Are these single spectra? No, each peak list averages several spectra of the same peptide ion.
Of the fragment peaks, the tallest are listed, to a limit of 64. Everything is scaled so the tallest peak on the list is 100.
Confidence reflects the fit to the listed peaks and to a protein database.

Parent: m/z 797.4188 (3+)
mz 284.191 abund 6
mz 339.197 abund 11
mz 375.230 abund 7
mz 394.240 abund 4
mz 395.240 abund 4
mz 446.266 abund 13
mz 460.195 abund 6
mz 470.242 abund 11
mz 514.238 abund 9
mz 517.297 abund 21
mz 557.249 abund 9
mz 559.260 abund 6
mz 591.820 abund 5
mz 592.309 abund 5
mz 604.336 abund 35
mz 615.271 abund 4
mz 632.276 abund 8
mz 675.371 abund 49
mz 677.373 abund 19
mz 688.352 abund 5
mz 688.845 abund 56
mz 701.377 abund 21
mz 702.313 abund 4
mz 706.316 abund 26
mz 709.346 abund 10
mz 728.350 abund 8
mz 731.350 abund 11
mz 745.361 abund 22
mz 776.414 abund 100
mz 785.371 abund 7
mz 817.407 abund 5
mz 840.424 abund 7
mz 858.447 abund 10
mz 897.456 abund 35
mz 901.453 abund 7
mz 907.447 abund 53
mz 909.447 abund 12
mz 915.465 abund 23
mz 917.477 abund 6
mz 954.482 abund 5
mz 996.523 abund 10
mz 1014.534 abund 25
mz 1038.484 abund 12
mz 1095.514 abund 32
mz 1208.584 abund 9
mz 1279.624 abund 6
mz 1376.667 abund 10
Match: AVLTASSDLGVPALGMMTASAASLR
Posterior probability: 99%
Modifications: none; Monoisotopic mass: 2389.2345 Da; From protein: DIMBOA UDP-glucosyltransferase BX9 (BX9, B4G072); Location: 120-144; Organism: Zea mays
Peak identities:
284.191 b3
339.197 int(PALG)
375.230 y3
446.266 y4
470.242 int(PALGM)
517.297 y5
604.336 y6
675.371 y7
688.845 y14++
745.361 b8
776.414 y8
840.424 b9-H2O
858.447 b9
897.456 b10-H2O
907.447 y9
915.465 b10
996.523 b11-H2O
1014.534 b11
1038.484 y10
1095.514 y11
1208.584 y12
1279.624 y13
1376.667 y14

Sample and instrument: The origin of the sample is Zea mays. Note that fragmentation was by CID.